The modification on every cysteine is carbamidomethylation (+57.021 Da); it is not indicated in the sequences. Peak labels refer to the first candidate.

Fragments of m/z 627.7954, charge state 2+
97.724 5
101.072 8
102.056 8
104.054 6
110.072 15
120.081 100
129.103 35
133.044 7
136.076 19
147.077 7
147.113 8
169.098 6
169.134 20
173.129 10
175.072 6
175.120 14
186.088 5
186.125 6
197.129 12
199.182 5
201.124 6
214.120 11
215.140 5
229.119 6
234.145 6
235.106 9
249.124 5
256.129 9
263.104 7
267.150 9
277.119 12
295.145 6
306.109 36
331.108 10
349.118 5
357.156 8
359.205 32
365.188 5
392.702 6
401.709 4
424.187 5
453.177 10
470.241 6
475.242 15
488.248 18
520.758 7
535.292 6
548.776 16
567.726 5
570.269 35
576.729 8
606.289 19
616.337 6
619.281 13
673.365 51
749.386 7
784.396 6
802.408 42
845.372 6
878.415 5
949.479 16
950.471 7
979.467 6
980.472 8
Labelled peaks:
ion	m/z
y1	175.120
y3	359.205
y4	488.248
y5	616.337
y6	673.365
y7	802.408
y7++	401.709
y8	949.479
y8++	475.242
y9++	548.776
b2	306.109
b3	453.177
y4-H2O	470.241
y7-H2O	784.396
y7-H2O++	392.702
parent-NH3++	619.281
internal GK	186.125
internal FE-CO	249.124
internal FF-CO	267.150
internal FE	277.119
internal FF	295.145
internal FFE	424.187
imm. E	102.056
imm. F	120.081
Hits:
- [+43.0058]-DFFEGKEPSR [0.85]
Mods: carbamylation on the N-terminus; Calculated mass: 1253.5677 Da; Backbone bonds with an ion: 8 of 9; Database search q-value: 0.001; From protein: Endoplasmic reticulum chaperone BIP (NEMVEDRAFT_v1g216823, A7SSL5); Position in protein: 381-390; Stretches of unproven order: P8-S9

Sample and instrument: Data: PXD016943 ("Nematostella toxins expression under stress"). The sample comes from Nematostella vectensis. Experimental condition: material: whole polyps (3 females pooled); strain: North Carolina population; treatment: control (20 °C, normal conditions). The digesting enzyme was trypsin. The measurements used Q Exactive as the mass spectrometer and HCD for fragmentation.